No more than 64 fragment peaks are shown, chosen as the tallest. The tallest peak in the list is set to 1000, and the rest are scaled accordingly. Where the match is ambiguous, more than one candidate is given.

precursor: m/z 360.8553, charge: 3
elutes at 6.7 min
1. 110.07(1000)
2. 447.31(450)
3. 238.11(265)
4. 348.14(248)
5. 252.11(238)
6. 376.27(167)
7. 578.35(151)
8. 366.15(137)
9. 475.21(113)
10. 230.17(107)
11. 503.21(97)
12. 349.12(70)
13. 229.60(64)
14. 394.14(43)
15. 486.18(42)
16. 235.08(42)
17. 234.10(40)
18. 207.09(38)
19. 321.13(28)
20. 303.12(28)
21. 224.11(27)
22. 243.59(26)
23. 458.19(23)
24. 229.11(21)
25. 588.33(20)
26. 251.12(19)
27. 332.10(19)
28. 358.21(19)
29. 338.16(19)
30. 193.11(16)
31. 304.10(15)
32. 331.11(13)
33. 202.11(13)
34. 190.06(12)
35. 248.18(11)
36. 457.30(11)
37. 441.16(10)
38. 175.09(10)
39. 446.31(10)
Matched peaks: H immonium = 110.07, a2 = 224.11, intact tag = 230.17, b2-H2O = 234.10, b2-NH3 = 235.08, b4-NH3++ = 243.59, b2 = 252.11, a3 = 338.16, b3-H2O = 348.14, b3-NH3 = 349.12, y4++ = 358.21, b3 = 366.15, y1 = 376.27, y2 = 447.31, a4 = 475.21, b4-NH3 = 486.18, b4 = 503.21, y3 = 578.35
Best candidate: HNNHMAK(+229.16)
How sure: 99%
Modified residues: a TMT 6/10/11-plex tag on K7
Formula: C42[13C]4H74N15[15N]O12S
Error: -5.2 ppm
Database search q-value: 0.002
Residues the ladder does not order: H1-N2

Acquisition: Enzymatic digestion was performed using trypsin. MS2 fragmentation method: HCD.